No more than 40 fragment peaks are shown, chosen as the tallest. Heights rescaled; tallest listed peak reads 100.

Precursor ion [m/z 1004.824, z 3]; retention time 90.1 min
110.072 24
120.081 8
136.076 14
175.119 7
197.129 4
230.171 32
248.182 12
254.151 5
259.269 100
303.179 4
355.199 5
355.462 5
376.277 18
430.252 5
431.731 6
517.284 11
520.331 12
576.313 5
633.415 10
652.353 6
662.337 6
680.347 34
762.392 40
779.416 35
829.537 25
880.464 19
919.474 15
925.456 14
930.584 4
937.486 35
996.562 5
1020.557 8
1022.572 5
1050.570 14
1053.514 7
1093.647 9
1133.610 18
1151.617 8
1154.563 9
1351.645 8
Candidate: [TMT6plex]-EASYVTGITLFADGGM[Oxidation]TQYPSFQAGR
Confidence: 0.99
Mods: a TMT 6/10/11-plex tag on the N-terminus and oxidation on M16; Explained intensity: 58%; Backbone bonds with an ion: 14 of 25
Explained peaks:
120.081 → imm(F)
136.076 → imm(Y)
175.119 → y1
230.171 → cleaved tag
303.179 → y3
430.252 → b2
517.284 → b3
652.353 → a4
662.337 → b4-18
680.347 → b4
762.392 → y7
779.416 → b5
880.464 → b6
919.474 → b7-18
925.456 → y8
937.486 → b7
1022.572 → a8
1050.570 → b8
1053.514 → y9
1133.610 → b9-18
1151.617 → b9
1154.563 → y10
1351.645 → y13-64

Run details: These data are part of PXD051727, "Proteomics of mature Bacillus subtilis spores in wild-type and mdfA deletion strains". Source organism: Bacillus subtilis PY79. The sample: strain: PY79; material: mature spores; extract: high pH reversed-phase peptide fraction; fraction: 4. Proteolysis was carried out with trypsin. MS used: Orbitrap Fusion.